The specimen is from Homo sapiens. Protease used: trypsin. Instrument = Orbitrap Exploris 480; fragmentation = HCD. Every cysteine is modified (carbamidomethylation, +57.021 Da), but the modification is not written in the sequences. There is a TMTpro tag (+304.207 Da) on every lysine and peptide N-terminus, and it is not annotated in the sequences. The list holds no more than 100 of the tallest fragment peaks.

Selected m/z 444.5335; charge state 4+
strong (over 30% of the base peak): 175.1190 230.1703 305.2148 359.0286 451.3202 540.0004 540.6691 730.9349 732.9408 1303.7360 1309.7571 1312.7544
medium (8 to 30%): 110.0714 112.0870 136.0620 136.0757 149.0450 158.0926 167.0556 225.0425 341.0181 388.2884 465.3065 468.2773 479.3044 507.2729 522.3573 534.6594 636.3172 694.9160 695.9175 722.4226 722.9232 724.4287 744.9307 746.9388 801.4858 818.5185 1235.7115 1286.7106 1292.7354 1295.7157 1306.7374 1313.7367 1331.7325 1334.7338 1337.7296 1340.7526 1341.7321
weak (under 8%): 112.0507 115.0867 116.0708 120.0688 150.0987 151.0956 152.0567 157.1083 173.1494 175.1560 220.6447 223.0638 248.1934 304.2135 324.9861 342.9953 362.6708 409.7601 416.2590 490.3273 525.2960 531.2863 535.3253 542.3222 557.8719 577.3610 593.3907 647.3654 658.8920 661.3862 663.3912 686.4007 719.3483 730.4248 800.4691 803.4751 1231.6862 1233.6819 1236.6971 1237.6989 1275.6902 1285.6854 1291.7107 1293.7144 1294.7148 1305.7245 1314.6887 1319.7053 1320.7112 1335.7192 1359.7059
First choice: YGKPNKR
Confidence: 90%
Mods: only the fixed ones
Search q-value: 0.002
What each peak is: y1+ +R 175.1190 | y2++ +K 304.2135 | y4+ +PN 818.5185 | y4++ 409.7601 | b1+ +Y 468.2773 | b2+ +G 525.2960 | b3++ +K 479.3044 | y1-H2O+ 157.1083 | y1-NH3+ 158.0926 | y4-NH3+ 801.4858 | imm R-NH3 112.0870 | imm Y 136.0757 | tag ion 305.2148